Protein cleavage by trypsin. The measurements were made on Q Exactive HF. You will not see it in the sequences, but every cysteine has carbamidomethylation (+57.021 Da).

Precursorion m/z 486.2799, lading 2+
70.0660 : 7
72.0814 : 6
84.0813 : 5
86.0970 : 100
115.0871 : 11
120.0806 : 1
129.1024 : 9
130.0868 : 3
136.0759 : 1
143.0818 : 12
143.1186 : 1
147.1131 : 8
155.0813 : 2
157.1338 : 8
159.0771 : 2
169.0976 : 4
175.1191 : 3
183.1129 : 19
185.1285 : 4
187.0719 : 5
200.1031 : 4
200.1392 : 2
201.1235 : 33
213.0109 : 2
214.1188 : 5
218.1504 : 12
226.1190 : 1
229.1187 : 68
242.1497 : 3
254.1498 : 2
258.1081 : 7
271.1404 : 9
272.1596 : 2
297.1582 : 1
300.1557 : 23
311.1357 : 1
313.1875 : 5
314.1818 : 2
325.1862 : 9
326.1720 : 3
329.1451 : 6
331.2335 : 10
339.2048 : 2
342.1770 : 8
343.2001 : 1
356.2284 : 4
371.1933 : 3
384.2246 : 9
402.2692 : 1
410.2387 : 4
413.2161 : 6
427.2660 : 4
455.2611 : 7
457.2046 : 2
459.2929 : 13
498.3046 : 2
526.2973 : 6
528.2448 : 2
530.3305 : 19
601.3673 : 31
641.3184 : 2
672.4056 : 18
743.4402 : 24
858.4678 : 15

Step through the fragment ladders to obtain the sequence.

Neutral mass 970.545 Da (precursor m/z 486.2799, 2+).

In the y series, reading runs from the C-terminus and begins at water plus a proton (19.018):
y1 147.1131: +128.0953 = K
y2 218.1504: +71.0373 = A
y3 331.2335: +113.0831 = L/I
y4 402.2692: +71.0357 = A
y5 459.2929: +57.0237 = G
y6 530.3305: +71.0376 = A
y7 601.3673: +71.0368 = A
y8 672.4056: +71.0383 = A
y9 743.4402: +71.0346 = A
y10 858.4678: +115.0276 = D
MH+ - last y ion: 113.08 = L/I

b fragments, read from the N-terminus, starting with one proton (1.007):
b2 229.1187: +228.1114 = maybe D + L/I, or E + V, or M + P; order not shown
b3 300.1557: +71.0370 = A
b4 371.1933: +71.0376 = A

Calculated mass 970.545 Da; matched peptide LDAAAAGALAK. These steps cannot tell L from I.

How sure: confident
Peak labels:
86.10 Imm-L/I
229.12 b2
201.12 a2
601.37 y7
743.44 y9
300.16 b3
530.33 y6
672.41 y8
858.47 y10
459.29 y5
143.08 internal AA
218.15 y2
115.09 internal AA-CO
331.23 y3
271.14 internal AAAG
129.10 y1-H2O
147.11 y1
157.13 internal AL-CO
258.11 internal DAA
329.15 internal DAAA
214.12 internal AAA
187.07 internal DA
313.19 internal AGAL
84.08 Imm-K-NH3
200.10 internal AAG
185.13 internal AL
371.19 b4
242.15 internal GAL
130.09 y1-NH3
159.08 internal DA-CO
272.16 a3
200.14 y2-H2O
402.27 y4
343.20 a4